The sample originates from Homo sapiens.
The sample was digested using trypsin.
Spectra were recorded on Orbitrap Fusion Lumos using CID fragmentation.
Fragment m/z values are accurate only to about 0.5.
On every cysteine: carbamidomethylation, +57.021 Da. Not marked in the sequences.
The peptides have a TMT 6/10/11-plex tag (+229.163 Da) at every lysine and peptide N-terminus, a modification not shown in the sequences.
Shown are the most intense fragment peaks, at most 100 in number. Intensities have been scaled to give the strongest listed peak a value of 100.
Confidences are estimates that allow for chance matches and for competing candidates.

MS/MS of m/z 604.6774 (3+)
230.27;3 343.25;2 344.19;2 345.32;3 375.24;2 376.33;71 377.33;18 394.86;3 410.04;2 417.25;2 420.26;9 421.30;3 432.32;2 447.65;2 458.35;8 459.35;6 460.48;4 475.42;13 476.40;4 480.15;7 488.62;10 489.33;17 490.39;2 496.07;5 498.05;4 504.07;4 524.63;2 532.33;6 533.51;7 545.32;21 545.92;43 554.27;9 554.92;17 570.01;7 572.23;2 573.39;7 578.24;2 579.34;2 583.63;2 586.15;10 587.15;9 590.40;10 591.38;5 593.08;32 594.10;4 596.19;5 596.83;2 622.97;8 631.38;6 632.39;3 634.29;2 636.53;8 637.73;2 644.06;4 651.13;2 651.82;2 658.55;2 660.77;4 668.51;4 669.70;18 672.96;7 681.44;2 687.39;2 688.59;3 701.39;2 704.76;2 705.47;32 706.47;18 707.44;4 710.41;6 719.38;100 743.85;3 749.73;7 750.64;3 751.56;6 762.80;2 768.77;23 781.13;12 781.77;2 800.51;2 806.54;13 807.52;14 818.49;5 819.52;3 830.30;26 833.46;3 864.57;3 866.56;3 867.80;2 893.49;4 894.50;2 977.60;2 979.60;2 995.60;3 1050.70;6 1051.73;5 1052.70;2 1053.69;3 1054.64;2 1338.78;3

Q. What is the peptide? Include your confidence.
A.
#1 TQFTVSTLDDVK [99%]

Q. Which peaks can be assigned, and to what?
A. 376.33 = y1 | 377.33 = y1 isotope | 458.35 = y2-NH3 | 475.42 = y2 | 476.40 = y2 isotope | 554.27 = b8^2+ | 573.39 = y3-NH3 | 590.40 = y3 | 591.38 = y3 isotope | 669.70 = b10^2+ | 705.47 = y4 | 706.47 = y4 isotope | 719.38 = b11^2+ | 800.51 = y5-H2O | 806.54 = b5 | 818.49 = y5 | 819.52 = y5 isotope | 893.49 = b6 | 894.50 = b6 isotope | 977.60 = b7-NH3

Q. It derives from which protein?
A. S phase cyclin A-associated protein in the endoplasmic reticulum (SCAPER, Q9BY12), residues 344 to 355.

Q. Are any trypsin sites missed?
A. No missed cleavages.

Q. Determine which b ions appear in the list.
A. b5, b6, b8, b10 and b11.